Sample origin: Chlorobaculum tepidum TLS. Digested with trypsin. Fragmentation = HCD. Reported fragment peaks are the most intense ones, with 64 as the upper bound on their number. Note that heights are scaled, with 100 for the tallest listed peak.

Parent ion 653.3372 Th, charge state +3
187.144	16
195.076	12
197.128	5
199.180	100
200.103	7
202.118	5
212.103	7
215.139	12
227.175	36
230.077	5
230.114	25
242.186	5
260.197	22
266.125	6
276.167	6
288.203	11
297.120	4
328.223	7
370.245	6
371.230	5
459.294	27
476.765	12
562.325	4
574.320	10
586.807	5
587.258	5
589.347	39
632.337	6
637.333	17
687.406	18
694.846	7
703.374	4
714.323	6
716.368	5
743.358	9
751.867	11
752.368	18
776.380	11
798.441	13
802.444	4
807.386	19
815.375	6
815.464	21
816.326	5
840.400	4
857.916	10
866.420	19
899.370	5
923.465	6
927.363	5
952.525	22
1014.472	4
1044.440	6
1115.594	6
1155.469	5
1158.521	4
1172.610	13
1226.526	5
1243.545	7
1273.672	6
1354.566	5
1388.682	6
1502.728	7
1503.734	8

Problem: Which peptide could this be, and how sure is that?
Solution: LLTQNDTGYHQLDAQLK [very high, 99%]

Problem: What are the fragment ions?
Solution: 260.197 (y2 +LK), 459.294 (y4 +AQ), 574.320 (y5 +D), 687.406 (y6 +L), 815.464 (y7 +Q), 952.525 (y8 +H), 476.765 (y8²⁺), 1115.594 (y9 +Y), 1172.610 (y10 +G), 586.807 (y10²⁺), 637.333 (y11²⁺ +T), 1388.682 (y12 +D), 694.846 (y12²⁺), 1502.728 (y13 +N), 751.867 (y13²⁺), 866.420 (y15²⁺ +TQ), 227.175 (b2 +LL), 328.223 (b3 +T), 242.186 (y2-H2O), 370.245 (y3-H2O), 371.230 (y3-NH3), 798.441 (y7-NH3), 743.358 (y13-NH3²⁺), 807.386 (y14-NH3²⁺), 199.180 (a2), 187.144 (internal LT-CO), 197.128 (internal LT-H2O), 200.103 (internal AQ), 202.118 (internal TQ-CO), 212.103 (internal TQ-H2O), 215.139 (internal LT), 230.077 (internal ND), 230.114 (internal TQ), 266.125 (internal HQ), 752.368 (y13²⁺+i), 1503.734 (y13+i)